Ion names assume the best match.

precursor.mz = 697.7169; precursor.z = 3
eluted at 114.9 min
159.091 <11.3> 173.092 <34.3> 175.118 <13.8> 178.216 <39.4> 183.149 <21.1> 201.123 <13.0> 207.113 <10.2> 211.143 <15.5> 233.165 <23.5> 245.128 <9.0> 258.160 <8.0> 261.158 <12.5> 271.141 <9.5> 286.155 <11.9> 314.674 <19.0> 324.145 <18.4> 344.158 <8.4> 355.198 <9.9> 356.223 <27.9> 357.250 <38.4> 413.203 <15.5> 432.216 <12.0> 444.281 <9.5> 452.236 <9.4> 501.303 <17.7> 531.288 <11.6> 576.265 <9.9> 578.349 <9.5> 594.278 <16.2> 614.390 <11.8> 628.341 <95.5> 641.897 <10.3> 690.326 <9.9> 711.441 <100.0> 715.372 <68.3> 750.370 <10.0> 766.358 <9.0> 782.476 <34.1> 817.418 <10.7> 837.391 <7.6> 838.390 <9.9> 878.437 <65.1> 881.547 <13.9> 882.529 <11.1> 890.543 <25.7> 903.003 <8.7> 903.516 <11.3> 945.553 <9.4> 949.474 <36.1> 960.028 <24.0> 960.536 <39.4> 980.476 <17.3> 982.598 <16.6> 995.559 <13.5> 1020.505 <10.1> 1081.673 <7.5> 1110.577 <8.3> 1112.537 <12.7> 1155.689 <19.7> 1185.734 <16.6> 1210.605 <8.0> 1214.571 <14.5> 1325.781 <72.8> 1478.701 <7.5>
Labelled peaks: 159.091 imm. W, 173.092 b2, 271.141 internal NGV, 344.158 b4, 355.198 internal PLGS, 356.223 y7++, 357.250 y3, 432.216 b8++, 444.281 y4, 501.303 y5, 614.390 y6, 711.441 y7, 766.358 b7, 782.476 y8, 881.547 y9, 903.003 y17++, 960.028 y18++, 960.536 y18++ iso1, 982.598 y10, 995.559 y19++, 1081.673 y11, 1210.605 b11, 1325.781 y13
Suggested sequence: TANGVWHPFVTVAPLGSPLK, very high
Modifications: none; Chemical formula: C99H151N25O25; Species: Homo sapiens; Precursor neutral mass: 2090.129 Da; Order not shown by the fragments: V5-H7, P18-K20

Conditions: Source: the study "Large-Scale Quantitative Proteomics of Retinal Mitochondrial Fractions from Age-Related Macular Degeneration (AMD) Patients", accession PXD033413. The origin of the sample is Homo sapiens. Sample conditions: material: retinal pigment epithelium, organelle-enriched fraction; clinical group: early AMD (Minnesota Grading System stage 2). Proteins were cut into peptides with trypsin. Acquired on Orbitrap Fusion Lumos.